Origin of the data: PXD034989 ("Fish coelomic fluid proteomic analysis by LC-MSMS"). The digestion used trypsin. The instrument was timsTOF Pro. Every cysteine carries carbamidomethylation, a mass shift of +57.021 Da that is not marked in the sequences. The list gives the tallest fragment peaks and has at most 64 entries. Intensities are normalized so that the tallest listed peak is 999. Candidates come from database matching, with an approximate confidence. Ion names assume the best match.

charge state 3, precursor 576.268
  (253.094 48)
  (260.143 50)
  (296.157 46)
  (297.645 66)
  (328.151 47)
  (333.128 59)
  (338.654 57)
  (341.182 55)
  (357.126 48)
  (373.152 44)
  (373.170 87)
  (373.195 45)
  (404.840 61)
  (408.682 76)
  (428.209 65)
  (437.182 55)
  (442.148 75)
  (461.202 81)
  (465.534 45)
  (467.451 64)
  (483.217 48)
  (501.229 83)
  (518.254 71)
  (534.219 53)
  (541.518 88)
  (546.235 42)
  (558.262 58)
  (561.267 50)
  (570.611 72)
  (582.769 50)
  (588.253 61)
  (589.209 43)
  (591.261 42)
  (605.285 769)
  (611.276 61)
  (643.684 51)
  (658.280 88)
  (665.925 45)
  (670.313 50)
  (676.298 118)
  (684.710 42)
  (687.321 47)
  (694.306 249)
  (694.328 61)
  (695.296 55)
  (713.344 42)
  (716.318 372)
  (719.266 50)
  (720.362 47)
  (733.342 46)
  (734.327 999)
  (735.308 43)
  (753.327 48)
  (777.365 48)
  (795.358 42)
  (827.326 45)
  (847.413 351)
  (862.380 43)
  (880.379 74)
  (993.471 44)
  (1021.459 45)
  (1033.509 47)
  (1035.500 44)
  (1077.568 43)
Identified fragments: 338.654 b6-H2O++ | 341.182 b3-CH4SO | 373.170 y3-NH3 | 428.209 b4-CH4SO | 501.229 y4-NH3 | 518.254 y4 | 588.253 y5-NH3 | 605.285 y5 | 676.298 b6-H2O | 694.306 b6 | 716.318 y6-H2O | 733.342 b12++ | 734.327 y6 | 847.413 y7 | 862.380 b7-H2O | 880.379 b7 | 993.471 b8 | 1033.509 y8
Putative peptide: M(ox)KESTTWLESQQDK
How sure: 90%
Also possible: n/a
Theoretical neutral mass: 1725.7880 Da
Explained intensity: 59%
Backbone bonds with an ion: 6 of 13
Residues the ladder does not order: M1-T6, D13-K14